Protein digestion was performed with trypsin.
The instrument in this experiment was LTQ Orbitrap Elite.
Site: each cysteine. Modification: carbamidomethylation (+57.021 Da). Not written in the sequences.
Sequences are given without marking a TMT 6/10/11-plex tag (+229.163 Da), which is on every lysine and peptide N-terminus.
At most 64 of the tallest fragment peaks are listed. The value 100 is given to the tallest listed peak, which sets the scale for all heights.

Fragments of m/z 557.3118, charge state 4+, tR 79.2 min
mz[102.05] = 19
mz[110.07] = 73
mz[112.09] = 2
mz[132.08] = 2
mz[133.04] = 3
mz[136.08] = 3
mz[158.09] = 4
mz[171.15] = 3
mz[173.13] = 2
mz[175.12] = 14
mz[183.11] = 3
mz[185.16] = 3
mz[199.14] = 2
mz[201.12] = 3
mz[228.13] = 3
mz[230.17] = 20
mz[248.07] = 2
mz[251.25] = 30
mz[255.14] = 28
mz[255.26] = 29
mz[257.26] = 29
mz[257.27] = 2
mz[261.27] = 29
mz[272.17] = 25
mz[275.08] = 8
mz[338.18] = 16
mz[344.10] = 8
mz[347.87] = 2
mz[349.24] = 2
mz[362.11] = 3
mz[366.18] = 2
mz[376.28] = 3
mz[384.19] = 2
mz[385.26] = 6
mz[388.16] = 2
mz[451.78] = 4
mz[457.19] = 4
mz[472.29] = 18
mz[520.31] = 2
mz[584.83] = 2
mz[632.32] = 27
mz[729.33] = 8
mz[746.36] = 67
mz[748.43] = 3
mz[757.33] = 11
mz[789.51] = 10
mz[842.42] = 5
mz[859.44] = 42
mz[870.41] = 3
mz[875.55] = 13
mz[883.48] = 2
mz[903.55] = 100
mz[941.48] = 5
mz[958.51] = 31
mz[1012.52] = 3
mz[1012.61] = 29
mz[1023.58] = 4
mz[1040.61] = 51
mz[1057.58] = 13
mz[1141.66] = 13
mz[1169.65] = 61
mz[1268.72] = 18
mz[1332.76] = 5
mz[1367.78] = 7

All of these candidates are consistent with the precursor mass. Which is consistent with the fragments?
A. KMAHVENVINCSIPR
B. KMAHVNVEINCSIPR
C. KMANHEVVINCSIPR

Choice C, KMANHEVVINCSIPR. b and y ion matches: 11 for A, 9 for B and 15 for C.

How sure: near certain
Fragment assignments: 102.05 immonium E, 110.07 immonium H, 112.09 immonium R-NH3, 133.04 immonium C(cam), 158.09 y1-NH3, 171.15 int. VV-CO, 173.13 int. SI-CO, 175.12 y1, 183.11 int. SI-H2O, 199.14 int. VV, 201.12 int. SI, 228.13 y4-NH3++, 230.17 tag ion, 248.07 int. CS, 255.14 y2-NH3, 272.17 y2, 275.08 int. NC, 344.10 int. NCS-H2O, 362.11 int. NCS, 366.18 int. HEV, 385.26 y3, 388.16 int. INC, 472.29 y4, 632.32 y5, 729.33 y6-NH3, 746.36 y6, 789.51 b3, 842.42 y7-NH3, 859.44 y7, 875.55 a4, 903.55 b4, 941.48 y8-NH3, 958.51 y8, 1012.61 a5, 1023.58 b5-NH3, 1040.61 b5, 1057.58 y9, 1141.66 a6, 1169.65 b6, 1268.72 b7, 1367.78 b8